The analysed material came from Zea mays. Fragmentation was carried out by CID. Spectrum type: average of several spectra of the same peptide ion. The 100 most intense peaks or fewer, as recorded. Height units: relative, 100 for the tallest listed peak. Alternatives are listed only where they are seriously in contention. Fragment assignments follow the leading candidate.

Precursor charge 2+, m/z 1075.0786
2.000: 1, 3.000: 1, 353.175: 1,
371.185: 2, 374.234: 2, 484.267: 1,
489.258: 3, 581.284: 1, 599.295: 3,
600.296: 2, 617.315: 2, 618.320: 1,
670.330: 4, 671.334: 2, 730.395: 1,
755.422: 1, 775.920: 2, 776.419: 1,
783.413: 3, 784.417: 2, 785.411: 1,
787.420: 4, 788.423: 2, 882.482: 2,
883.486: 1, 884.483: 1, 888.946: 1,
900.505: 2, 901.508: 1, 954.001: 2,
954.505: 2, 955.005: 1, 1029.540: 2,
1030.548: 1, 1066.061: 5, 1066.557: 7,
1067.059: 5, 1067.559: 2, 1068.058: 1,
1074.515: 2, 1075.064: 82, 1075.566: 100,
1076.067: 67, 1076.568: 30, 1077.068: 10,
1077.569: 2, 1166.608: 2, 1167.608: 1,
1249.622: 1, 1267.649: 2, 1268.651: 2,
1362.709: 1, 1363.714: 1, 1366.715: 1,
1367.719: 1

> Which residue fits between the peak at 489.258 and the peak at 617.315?
A difference of 128.057 is observed; it matches glutamine (Q), residue mass 128.059.

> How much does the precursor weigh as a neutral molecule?
2148.143 Da; that is (m/z − 1.00728) times 2.

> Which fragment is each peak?
- 374.234: y3
- 489.258: y4
- 617.315: y5
- 730.395: y6
- 787.420: y7
- 900.505: y8
- 1029.540: y9
- 1166.608: y10
- 1267.649: y11
- 1366.715: y12
- 775.920: y14^2+
- 954.001: y17^2+
- 371.185: b3
- 484.267: b4
- 599.295: b5
- 670.330: b6
- 783.413: b7
- 882.482: b8
- 1249.622: b11
- 1362.709: b12
- 353.175: b3-H2O
- 581.284: b5-H2O
- 755.422: a7
- 1066.061: p-H2O^2+
- 1066.557: p-NH3^2+
- 1075.064: p^2+
- 600.296: b5 iso1
- 618.320: y5 iso1
- 671.334: b6 iso1
- 776.419: y14^2+ iso1
- 784.417: b7 iso1
- 785.411: b7 iso2
- 788.423: y7 iso1
- 883.486: b8 iso1
- 884.483: b8 iso2
- 901.508: y8 iso1
- 954.505: y17^2+ iso1
- 955.005: y17^2+ iso2
- 1030.548: y9 iso1
- 1067.059: p-NH3^2+ iso1
- 1067.559: p-NH3^2+ iso2
- 1068.058: p-NH3^2+ iso3
- 1075.566: p^2+ iso1
- 1076.067: p^2+ iso2
- 1076.568: p^2+ iso3
- 1167.608: y10 iso1
- 1268.651: y11 iso1
- 1363.714: b12 iso1
- 1367.719: y12 iso1

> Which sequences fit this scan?
ELQLDALVTHELGLQDINK
Confidence in the match: very strong, 99%

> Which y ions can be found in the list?
y3, y4, y5, y6, y7, y8, y9, y10, y11, y12, y14 and y17.